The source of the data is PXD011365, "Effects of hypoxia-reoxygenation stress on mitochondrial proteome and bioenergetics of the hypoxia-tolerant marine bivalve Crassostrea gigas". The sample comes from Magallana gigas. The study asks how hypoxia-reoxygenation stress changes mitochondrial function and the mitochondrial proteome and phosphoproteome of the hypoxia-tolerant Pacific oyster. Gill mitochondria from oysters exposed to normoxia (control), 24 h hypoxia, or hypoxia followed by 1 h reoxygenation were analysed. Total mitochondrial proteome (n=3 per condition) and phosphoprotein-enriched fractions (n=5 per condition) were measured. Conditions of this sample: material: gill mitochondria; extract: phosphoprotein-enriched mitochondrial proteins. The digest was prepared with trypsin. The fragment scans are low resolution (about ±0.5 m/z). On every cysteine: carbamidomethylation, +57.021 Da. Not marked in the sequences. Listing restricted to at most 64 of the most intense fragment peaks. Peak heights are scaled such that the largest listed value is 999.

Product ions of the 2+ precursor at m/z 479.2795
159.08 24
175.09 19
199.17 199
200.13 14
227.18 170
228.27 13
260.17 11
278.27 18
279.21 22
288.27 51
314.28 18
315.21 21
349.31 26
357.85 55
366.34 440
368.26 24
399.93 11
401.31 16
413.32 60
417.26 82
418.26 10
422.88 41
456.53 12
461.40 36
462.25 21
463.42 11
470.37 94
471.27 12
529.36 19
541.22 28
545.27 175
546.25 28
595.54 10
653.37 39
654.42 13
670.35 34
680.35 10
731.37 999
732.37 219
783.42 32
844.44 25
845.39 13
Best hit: LLWQELR
Conf.: confident
Mods: none
Calculated mass: 956.5444 Da
Share of listed intensity explained: 88%
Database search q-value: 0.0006
Peaks accounted for: {"175.09": "y1 +R", "288.27": "y2 +L", "417.26": "y3 +E", "545.27": "y4 +Q", "731.37": "y5 +W", "366.34": "y5++", "844.44": "y6 +L", "422.88": "y6++", "227.18": "b2 +LL", "413.32": "b3 +W", "541.22": "b4 +Q", "670.35": "b5 +E", "783.42": "b6 +L", "653.37": "b5-NH3", "199.17": "a2", "470.37": "precursor-H2O++", "159.08": "immonium W", "418.26": "y3 isotope", "546.25": "y4 isotope", "654.42": "b5-NH3 isotope", "732.37": "y5 isotope", "845.39": "y6 isotope"}